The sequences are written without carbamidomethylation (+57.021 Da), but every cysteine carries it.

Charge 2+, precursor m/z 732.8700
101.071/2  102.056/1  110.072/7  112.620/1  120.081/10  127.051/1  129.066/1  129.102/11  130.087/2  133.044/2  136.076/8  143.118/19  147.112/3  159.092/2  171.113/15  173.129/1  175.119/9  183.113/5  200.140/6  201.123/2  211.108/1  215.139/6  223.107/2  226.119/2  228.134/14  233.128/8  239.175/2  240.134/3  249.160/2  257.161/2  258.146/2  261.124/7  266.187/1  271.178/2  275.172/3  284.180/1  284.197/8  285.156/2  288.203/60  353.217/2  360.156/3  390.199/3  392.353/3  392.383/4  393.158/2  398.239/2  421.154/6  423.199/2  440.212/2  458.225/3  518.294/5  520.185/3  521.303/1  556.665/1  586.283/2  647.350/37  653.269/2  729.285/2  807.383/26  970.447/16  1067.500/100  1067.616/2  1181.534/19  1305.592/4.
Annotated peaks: y1 = 175.12, y2 = 288.20, y5 = 647.35, y6 = 807.38, y7 = 970.45, y8 = 1067.50, y9 = 1181.53, b2 = 171.11, b3 = 284.20, b4 = 398.24, y2-NH3 = 271.18, b3-H2O = 266.19, a2 = 143.12, internal-LN-CO = 200.14, internal-LN = 228.13, internal-PY-CO = 233.13, internal-PY = 261.12, internal-PFD = 360.16, internal-PYC = 421.15, internal-CPFD = 520.19, Imm-F = 120.08, Imm-C(cam) = 133.04, Imm-Y = 136.08
Call: GILNPYCPFDIR
P(correct): 99%
Chemical formula: C67H101N17O18S; Precursor mass error: +1.6 ppm; Bond coverage: 8 of 11; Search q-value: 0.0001; Neutral mass: 1463.725 Da; Order not shown by the fragments: G1-I2, P8-D10

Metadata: organism=Schistosoma mansoni. Experimental condition: material: esophageal fragment; time: adult, 45 days after mouse infection. The enzyme used for digestion was trypsin.